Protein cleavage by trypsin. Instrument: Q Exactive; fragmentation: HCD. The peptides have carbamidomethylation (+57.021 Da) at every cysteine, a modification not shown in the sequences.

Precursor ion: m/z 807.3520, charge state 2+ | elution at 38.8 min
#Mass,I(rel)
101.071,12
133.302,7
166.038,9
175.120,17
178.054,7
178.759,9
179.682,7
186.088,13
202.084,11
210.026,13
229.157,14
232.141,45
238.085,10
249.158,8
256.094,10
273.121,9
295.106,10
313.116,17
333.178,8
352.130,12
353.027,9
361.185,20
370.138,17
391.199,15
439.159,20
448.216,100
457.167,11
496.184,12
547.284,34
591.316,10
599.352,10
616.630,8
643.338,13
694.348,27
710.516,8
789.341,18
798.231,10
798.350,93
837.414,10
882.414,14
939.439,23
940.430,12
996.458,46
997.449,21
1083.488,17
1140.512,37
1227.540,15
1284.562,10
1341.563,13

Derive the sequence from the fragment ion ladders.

Precursor m/z 807.3520, charge 2+, neutral mass 1612.689 Da.

y ladder from the C-terminus, baseline water + proton = 19.018:
y1 175.120: +156.102 = R
y2 232.141: +57.021 = G
y3 361.185: +129.044 = E
y4 448.216: +87.031 = S
y5 547.284: +99.068 = V
y6 694.348: +147.064 = F
y8 882.414: +188.066 = perhaps G + M, or S + T (order unknown)
y9 939.439: +57.025 = G
y10 996.458: +57.019 = G
y11 1083.488: +87.030 = S
y12 1140.512: +57.024 = G
y13 1227.540: +87.028 = S
y14 1284.562: +57.022 = G
The gap from the last y ion to the whole peptide (MH+) is 329.13, which corresponds to an unresolved gap

Stepping through the b ions from the N-terminus, beginning from a proton (1.007):
b2 186.088: +185.081 = perhaps A + N, or G + Q (order unknown)
b3 273.121: +87.033 = S

Across the two ladders, b 273.121 to the complement of y 1284.562: 57.02 = G

So far the sequence reads <gap 185.081>SGGSGSGG<gap 188.066>FVSEGR, with masses in place of the unread parts.

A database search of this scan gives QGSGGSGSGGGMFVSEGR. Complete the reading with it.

185.081: QG, 185.080 by calculation
188.066: GM, 188.062 by calculation
Peptide mass: 1612.690 Da (calculated).

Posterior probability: 0.99
Explained peaks:
mz,ion
175.12,y_1
232.14,y_2
361.19,y_3
448.22,y_4
547.28,y_5
694.35,y_6
882.41,y_8
939.44,y_9
996.46,y_10
1083.49,y_11
1140.51,y_12
1227.54,y_13
1284.56,y_14
186.09,b_2
273.12,b_3
256.09,b_3-NH3
313.12,b_4-NH3
370.14,b_5-NH3
457.17,b_6-NH3
101.07,a_1
798.35,precursor-H2O++
202.08,int. GSG